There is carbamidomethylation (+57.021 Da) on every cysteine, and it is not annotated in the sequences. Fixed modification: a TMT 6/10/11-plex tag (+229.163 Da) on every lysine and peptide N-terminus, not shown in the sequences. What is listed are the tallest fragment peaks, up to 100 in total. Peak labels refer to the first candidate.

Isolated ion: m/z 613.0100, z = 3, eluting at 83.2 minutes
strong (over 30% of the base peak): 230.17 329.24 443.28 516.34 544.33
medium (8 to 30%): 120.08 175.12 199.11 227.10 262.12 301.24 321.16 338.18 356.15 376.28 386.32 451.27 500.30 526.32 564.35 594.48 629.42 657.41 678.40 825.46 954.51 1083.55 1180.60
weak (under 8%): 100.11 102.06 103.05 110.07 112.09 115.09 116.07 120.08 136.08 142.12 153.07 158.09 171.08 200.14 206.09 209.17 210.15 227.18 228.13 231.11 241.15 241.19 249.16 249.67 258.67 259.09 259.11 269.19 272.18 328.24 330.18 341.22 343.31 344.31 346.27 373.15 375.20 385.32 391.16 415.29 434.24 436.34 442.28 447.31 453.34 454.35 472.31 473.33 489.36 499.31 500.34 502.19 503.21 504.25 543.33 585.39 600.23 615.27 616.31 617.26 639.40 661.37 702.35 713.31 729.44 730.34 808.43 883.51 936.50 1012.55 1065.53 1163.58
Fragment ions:
y1	175.12
y2	338.18
y3	451.27
y4	564.35
y5	678.40
y6	825.46
y7	954.51
y8	1083.55
y9	1180.60
b1	329.24
b2	443.28
b3	544.33
b4	657.41
b6	883.51
b7	1012.55
y1-17	158.09
y2-17	321.16
y3-17	434.24
y5-17	661.37
y6-17	808.43
y7-18	936.50
y8-18	1065.53
y9-17	1163.58
b3-18	526.32
b4-18	639.40
a1	301.24
a2	415.29
a3	516.34
a4	629.42
PE-28 internal	199.11
NL-28 internal	200.14
PE internal	227.10
LL internal	227.18
NL internal	228.13
EE internal	259.09
FN internal	262.12
NLL internal	341.22
PEE internal	356.15
EFN-18 internal	373.15
FNL internal	375.20
EFN internal	391.16
PEEF internal	503.21
EFNL internal	504.25
PEEFN internal	617.26
PEEFNL internal	730.34
imm(E)	102.06
imm(R-17)	112.09
imm(F)	120.08
imm(Y)	136.08
tag ion	230.17
Rank 1: VNTLPEEFNLLYR
Probability: 99%
PTMs: only the fixed ones; Theoretical neutral mass: 1835.9984 Da; Matched intensity: 80%; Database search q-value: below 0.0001; Protein: Popeye domain-containing protein 2 (Popdc2, Q9ES82); Taxon: Mus musculus; Observed mass: 1836.008 Da

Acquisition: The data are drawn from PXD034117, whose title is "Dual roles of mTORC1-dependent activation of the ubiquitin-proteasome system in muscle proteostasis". Derived from Mus musculus. Experimental condition: material: skeletal muscle. Digestion protease: trypsin. For these measurements the instrument was Q Exactive HF.